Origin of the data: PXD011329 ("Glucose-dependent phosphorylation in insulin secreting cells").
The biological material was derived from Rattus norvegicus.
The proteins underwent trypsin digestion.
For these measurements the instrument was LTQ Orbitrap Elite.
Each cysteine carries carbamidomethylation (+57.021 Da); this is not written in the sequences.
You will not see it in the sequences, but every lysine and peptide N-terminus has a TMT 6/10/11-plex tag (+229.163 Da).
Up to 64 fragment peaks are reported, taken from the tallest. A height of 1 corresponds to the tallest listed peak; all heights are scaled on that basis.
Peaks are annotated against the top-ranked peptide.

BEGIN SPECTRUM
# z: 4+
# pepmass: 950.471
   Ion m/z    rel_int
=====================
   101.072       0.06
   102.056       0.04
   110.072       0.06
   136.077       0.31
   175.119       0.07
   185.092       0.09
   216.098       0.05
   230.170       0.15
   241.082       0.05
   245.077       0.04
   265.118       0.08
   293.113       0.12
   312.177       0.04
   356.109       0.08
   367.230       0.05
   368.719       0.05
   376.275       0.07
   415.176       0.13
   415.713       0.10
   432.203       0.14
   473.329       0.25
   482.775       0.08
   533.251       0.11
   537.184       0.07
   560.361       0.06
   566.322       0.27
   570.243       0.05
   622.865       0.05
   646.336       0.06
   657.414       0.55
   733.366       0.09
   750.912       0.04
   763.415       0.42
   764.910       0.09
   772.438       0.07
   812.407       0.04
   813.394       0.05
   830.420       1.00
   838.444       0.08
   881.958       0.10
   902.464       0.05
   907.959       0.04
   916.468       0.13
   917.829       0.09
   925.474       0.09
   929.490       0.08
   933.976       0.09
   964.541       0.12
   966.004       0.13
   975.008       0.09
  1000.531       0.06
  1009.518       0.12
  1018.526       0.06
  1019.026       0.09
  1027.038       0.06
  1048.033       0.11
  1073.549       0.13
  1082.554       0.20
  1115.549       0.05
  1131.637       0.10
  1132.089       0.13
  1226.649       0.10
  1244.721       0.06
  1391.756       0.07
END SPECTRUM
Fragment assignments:
101.072 → Q immonium
102.056 → E immonium
110.072 → H immonium
136.077 → Y immonium
175.119 → y1
185.092 → internal-PS
216.098 → internal-SQ
230.170 → tag ion
245.077 → internal-ED
265.118 → internal-YE-CO
293.113 → internal-YE
312.177 → b3 2+
367.230 → b1
368.719 → b4 2+
415.176 → y3-NH3
415.713 → y7 2+
432.203 → y3
482.775 → b6 2+
533.251 → y4
537.184 → internal-YEED
566.322 → b8-NH3 2+
646.336 → y5
733.366 → y6
764.910 → b11 2+
812.407 → y7-H2O
813.394 → y7-NH3
830.420 → y7
838.444 → b12 2+
881.958 → b13 2+
916.468 → b14-H2O 2+
925.474 → b14 2+
929.490 → y8
964.541 → b6
966.004 → b15-H2O 2+
975.008 → b15 2+
1000.531 → y9
1009.518 → b16-H2O 2+
1018.526 → b16 2+
1019.026 → b16 2+ M+1
1073.549 → b17-H2O 2+
1082.554 → b17 2+
1115.549 → y10
1131.637 → b8-NH3
1132.089 → b18 2+
1391.756 → b10
Possible sequences: {"HQQLLDLAQDHFSSVSQVYEEDAVPSITPCR": "99%"}
Molecular formula: C162[13C]4H257N44[15N]O55S
Calculated mass: 3797.8522 Da
Cleavages seen: 22 of 30
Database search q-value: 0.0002
Organism: Rattus norvegicus
Observed mass: 3797.855 Da